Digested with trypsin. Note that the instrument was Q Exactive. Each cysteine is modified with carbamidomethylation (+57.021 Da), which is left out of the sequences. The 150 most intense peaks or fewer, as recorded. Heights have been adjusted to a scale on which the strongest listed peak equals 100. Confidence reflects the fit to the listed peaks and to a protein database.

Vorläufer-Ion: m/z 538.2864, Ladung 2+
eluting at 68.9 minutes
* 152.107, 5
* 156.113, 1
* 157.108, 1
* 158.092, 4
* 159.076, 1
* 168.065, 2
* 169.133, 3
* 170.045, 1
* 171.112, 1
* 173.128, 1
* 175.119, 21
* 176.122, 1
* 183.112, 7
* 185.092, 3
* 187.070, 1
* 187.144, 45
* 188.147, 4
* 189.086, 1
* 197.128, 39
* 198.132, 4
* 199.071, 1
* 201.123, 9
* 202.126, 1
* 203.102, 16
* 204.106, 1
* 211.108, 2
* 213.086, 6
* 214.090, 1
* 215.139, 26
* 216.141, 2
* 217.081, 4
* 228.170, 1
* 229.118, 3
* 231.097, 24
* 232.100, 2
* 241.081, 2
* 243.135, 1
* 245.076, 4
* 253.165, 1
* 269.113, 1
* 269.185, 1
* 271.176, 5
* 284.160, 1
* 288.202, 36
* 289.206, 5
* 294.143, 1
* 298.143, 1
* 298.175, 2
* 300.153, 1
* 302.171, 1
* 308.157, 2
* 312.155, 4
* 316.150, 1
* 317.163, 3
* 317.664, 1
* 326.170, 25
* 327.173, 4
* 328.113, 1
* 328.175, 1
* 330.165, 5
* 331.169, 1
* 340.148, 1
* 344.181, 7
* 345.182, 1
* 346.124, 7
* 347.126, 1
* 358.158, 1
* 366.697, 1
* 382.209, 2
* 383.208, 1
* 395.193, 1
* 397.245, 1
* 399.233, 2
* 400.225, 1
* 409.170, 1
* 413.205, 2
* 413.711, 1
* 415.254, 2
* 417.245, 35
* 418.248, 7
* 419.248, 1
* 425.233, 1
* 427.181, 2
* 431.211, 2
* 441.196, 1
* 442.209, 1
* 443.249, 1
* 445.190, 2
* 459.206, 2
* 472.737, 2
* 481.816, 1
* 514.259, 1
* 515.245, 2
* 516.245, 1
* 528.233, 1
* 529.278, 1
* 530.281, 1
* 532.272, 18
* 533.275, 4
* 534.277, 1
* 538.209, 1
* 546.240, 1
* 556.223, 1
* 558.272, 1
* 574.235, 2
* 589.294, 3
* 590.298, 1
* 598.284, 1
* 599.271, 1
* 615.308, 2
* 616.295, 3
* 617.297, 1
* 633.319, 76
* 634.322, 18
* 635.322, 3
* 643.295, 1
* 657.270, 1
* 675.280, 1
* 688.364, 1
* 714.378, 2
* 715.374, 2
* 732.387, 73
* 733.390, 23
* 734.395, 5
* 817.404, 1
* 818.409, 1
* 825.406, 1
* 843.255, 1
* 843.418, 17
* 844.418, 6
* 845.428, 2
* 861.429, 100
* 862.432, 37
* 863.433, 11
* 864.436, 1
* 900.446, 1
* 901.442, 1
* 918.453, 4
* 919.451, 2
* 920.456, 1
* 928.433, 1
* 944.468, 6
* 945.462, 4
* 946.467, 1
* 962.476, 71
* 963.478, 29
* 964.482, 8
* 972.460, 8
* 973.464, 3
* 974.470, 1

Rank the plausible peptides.
ITEVTDELR (prob. 99%)

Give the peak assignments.
- 157.108: y1-H2O
- 158.092: y1-NH3
- 173.128: internal-VT-CO
- 175.119: y1
- 176.122: y1 13C
- 183.112: internal-VT-H2O
- 187.144: a2
- 188.147: a2 13C
- 189.086: internal-TD-CO
- 197.128: b2-H2O
- 198.132: b2-H2O 13C
- 199.071: internal-TD-H2O
- 201.123: internal-VT
- 202.126: internal-VT 13C
- 203.102: internal-TE-CO
- 204.106: internal-TE-CO 13C
- 211.108: internal-EV-H2O
- 213.086: internal-TE-H2O
- 214.090: internal-TE-H2O 13C
- 215.139: b2
- 216.141: b2 13C
- 217.081: internal-TD
- 229.118: internal-EV
- 231.097: internal-TE
- 232.100: internal-TE 13C
- 243.135: internal-EL
- 245.076: internal-DE
- 271.176: y2-NH3
- 288.202: y2
- 289.206: y2 13C
- 308.157: y5-H2O(2+)
- 312.155: internal-TEV-H2O
- 316.150: internal-VTD
- 317.163: y5(2+)
- 317.664: y5(2+) 13C
- 326.170: b3-H2O
- 327.173: b3-H2O 13C
- 328.113: internal-TDE-H2O
- 328.175: b3-H2O 13C2
- 330.165: internal-TEV
- 331.169: internal-TEV 13C
- 340.148: internal-DEL-H2O
- 344.181: b3
- 345.182: b3 13C
- 346.124: internal-TDE
- 347.126: internal-TDE 13C
- 358.158: internal-DEL
- 366.697: y6(2+)
- 399.233: y3-H2O
- 415.254: a4
- 417.245: y3
- 418.248: y3 13C
- 419.248: y3 13C2
- 431.211: internal-TEVT
- 443.249: b4
- 445.190: internal-EVTD
- 459.206: internal-TDEL
- 472.737: y8-H2O(2+)
- 514.259: y4-H2O
- 515.245: y4-NH3
- 516.245: y4-NH3 13C
- 529.278: precursor-H2O(2+)
- 532.272: y4
- 533.275: y4 13C
- 534.277: y4 13C2
- 615.308: y5-H2O
- 616.295: y5-NH3
- 617.297: y5-NH3 13C
- 633.319: y5
- 634.322: y5 13C
- 635.322: y5 13C2
- 714.378: y6-H2O
- 732.387: y6
- 733.390: y6 13C
- 734.395: y6 13C2
- 843.418: y7-H2O
- 844.418: y7-H2O 13C
- 845.428: y7-H2O 13C2
- 861.429: y7
- 862.432: y7 13C
- 863.433: y7 13C2
- 864.436: y7 13C3
- 944.468: y8-H2O
- 962.476: y8
- 963.478: y8 13C
- 964.482: y8 13C2

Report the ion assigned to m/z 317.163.
m/z 317.163 is identified as y5(2+), representing the last 5 residues (TDELR), charge 2+.